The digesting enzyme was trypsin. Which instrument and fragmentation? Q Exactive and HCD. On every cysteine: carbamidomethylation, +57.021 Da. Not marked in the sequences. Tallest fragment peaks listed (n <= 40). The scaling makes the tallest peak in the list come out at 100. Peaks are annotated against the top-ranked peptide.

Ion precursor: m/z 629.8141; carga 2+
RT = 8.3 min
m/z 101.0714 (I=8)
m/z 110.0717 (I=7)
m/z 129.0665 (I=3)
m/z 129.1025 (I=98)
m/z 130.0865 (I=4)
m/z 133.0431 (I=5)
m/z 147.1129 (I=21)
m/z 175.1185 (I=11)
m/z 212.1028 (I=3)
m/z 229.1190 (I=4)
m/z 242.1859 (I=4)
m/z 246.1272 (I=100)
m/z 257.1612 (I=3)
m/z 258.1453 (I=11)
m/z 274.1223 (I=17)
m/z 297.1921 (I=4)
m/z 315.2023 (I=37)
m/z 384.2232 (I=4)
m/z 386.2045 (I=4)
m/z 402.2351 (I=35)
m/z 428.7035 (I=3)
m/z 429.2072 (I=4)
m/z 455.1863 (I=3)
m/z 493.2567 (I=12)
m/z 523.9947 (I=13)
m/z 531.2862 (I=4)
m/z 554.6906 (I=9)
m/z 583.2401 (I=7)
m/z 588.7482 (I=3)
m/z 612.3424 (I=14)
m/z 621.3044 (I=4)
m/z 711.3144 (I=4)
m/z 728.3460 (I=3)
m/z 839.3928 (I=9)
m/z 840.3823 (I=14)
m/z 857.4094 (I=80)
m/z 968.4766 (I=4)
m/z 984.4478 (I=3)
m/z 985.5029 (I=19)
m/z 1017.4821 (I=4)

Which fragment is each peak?
101.0714: Q immonium, 129.1025: y1-H2O, 130.0865: y1-NH3, 133.0431: a1, 147.1129: y1, 212.1028: int(PN), 242.1859: int(IK), 246.1272: a2, 257.1612: y2-H2O, 258.1453: y2-NH3, 274.1223: b2, 386.2045: y3-NH3, 428.7035: b7^2+, 429.2072: y7^2+, 455.1863: int(PNDQ), 493.2567: y8^2+, 531.2862: y4, 621.3044: precursor-NH3^2+, 711.3144: b6-NH3, 728.3460: b6, 839.3928: y7-H2O, 840.3823: y7-NH3, 857.4094: y7, 968.4766: y8-NH3, 984.4478: b8, 985.5029: y8

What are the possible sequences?
CIKPNDQQQK
Confidence: 99%
Other candidates: nothing close

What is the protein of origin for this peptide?
Unconventional myosin-Ia (Myo1a, O88329), residues 588 to 597.

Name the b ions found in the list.
b2, b6, b7 and b8.

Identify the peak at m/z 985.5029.
m/z 985.5029 is due to y8, that is, the last 8 residues (KPNDQQQK), charge 1+.

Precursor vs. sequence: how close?
That is an error of +0.1 ppm, since the calculated m/z is 629.8141.